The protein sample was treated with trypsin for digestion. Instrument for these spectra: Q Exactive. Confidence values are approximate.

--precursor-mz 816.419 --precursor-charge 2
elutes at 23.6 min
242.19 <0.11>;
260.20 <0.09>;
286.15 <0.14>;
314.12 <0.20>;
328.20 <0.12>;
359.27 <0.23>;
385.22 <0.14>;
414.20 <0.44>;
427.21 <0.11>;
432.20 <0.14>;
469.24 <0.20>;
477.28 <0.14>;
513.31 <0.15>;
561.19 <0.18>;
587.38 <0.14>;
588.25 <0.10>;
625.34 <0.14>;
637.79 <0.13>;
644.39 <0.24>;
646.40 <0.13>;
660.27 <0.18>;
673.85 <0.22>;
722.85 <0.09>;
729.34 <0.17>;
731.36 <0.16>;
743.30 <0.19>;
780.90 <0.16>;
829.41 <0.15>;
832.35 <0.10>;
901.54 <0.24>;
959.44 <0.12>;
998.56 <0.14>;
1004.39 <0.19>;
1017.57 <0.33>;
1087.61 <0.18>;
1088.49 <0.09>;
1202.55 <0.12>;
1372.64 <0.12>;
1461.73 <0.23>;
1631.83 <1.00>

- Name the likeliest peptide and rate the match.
    AVDQMADEKGEVVIK: 99%

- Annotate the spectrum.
  m/z 1631.83: p
m/z 414.20: b4
m/z 644.39: y6
m/z 901.54: y8
m/z 359.27: y3
m/z 1461.73: y13
m/z 673.85: y12^2+
m/z 1087.61: y10
m/z 780.90: y14^2+
m/z 731.36: y13^2+
m/z 587.38: y5
m/z 998.56: y9-18
m/z 1372.64: b13
m/z 242.19: y2-18
m/z 260.20: y2
m/z 722.85: y13-17^2+

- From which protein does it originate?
  Succinate--CoA ligase [ADP-forming] subunit beta, mitochondrial (CHLRE_17g703700v5, A8IQ05), residues 62 to 76.

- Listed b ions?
  b4 and b13.

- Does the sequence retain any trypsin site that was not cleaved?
  1 missed, following K9.

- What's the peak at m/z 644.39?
  The signal at m/z 644.39 corresponds to y6, namely the last 6 residues (GEVVIK), charge 1+.